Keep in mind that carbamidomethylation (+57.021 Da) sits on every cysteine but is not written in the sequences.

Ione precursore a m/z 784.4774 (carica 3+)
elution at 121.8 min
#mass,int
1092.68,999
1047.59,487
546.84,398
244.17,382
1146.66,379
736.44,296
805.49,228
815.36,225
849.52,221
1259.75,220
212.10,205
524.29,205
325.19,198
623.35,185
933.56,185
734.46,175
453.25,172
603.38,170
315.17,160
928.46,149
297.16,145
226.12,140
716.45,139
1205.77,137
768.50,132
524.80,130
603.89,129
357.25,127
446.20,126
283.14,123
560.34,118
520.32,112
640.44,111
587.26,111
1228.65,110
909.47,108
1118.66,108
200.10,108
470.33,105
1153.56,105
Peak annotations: 244.17 -> y2, 357.25 -> y3, 470.33 -> y4, 640.44 -> y6, 768.50 -> y7, 1092.68 -> y10, 546.84 -> y10^2, 1205.77 -> y11, 520.32 -> b5, 734.46 -> b7, 805.49 -> b8, 933.56 -> b9, 1047.59 -> b11, 1146.66 -> b12, 1259.75 -> b13, 716.45 -> b7-H2O, 1118.66 -> a12, 200.10 -> internal AQ, 212.10 -> internal PN, 325.19 -> internal LPN, 453.25 -> internal PNIQ, 623.35 -> internal PNIQAV
What it could be:
#1 LLHGVTIAQGGVLPNIQAVLLPK [0.99]
Elemental formula: C109H187N29O28; Calculated monoisotopic mass: 2350.4100 Da; Precursor error: +0.1 ppm; Explained intensity: 66%; Bond coverage: 12 of 22; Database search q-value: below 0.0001

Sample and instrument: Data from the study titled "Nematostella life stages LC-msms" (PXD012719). The analysed material came from Nematostella vectensis. Digestion enzyme: trypsin. Instrument = Q Exactive; fragmentation = HCD.